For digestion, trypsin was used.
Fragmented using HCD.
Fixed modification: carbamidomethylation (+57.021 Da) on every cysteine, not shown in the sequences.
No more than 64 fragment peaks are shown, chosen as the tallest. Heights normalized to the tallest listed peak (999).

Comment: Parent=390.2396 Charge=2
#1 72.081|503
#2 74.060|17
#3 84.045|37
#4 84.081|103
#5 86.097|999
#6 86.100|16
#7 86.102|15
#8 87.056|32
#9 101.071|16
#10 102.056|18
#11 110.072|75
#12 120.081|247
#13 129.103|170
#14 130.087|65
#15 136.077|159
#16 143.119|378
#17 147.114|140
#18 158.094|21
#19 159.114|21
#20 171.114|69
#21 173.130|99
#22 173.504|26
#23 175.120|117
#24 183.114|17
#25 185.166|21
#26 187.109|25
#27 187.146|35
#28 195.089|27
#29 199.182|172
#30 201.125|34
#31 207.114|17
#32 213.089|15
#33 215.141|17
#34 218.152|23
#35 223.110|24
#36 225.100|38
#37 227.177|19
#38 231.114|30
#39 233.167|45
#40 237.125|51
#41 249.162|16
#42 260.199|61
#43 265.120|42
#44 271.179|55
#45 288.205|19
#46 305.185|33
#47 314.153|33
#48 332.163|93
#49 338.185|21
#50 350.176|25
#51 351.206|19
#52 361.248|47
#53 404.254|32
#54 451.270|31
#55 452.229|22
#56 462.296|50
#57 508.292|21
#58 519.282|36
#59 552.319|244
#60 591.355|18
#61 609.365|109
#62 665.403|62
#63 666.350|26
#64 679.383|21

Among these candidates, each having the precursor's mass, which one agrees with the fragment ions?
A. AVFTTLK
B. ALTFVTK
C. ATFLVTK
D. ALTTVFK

Choose A, AVFTTLK.

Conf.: 0.98
Marked peaks: 72.08 [V immonium], 74.06 [T immonium], 84.08 [K-NH3 immonium], 86.10 [L/I immonium], 120.08 [F immonium], 129.10 [y1-H2O], 130.09 [y1-NH3], 143.12 [a2], 147.11 [y1], 171.11 [b2], 187.15 [int TL-CO], 215.14 [int TL], 260.20 [y2], 305.19 [y5^2+], 332.16 [int FTT-H2O], 350.18 [int FTT], 361.25 [y3], 462.30 [y4], 591.36 [y5-H2O], 609.37 [y5]